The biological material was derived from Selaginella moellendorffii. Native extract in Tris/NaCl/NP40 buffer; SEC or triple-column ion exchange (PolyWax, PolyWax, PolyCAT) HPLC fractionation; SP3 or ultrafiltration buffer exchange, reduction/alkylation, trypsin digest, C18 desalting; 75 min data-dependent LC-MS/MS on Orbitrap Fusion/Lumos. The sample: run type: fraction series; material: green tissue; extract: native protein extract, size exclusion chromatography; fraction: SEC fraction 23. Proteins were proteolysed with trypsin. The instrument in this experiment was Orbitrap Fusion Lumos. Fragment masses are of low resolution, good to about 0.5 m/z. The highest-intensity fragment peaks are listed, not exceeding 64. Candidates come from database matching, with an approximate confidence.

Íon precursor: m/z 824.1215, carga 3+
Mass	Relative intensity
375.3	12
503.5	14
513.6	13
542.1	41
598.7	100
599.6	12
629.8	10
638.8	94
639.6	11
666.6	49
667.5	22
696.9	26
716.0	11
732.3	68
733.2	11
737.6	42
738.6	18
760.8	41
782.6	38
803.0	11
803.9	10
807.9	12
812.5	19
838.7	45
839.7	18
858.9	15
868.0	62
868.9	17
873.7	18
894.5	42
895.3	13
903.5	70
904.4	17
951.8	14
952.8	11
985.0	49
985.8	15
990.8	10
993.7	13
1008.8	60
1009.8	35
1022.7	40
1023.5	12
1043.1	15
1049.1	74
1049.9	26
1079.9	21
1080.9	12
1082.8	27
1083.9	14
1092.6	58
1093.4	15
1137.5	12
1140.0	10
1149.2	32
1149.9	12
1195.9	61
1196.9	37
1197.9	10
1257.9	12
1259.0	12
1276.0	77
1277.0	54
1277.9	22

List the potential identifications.
RPSGVSAVEAAGLPVAGLTAYQSLR (prob. 0.99)

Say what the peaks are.
y3+ (375.3), y4+ (503.5), b11++ (513.6), b12++ (542.1), b13++ (598.7), y12++ (638.8), y5+ (666.6), y5+ iso1 (667.5), b16++ (732.3), y6+ (737.6), y6+ iso1 (738.6), b17++ (760.8), y7+ (838.7), y7+ iso1 (839.7), b20++ (903.5), y8+ (951.8), b21++ (985.0), y9+ (1008.8), y9+ iso1 (1009.8), y10+ (1079.9), y10+ iso1 (1080.9), b12+ (1082.8), b12+ iso1 (1083.9), b24-H2O++ (1140.0), b13+ (1195.9), b13+ iso1 (1196.9), y12-H2O+ (1257.9), y12+ (1276.0), y12+ iso1 (1277.0)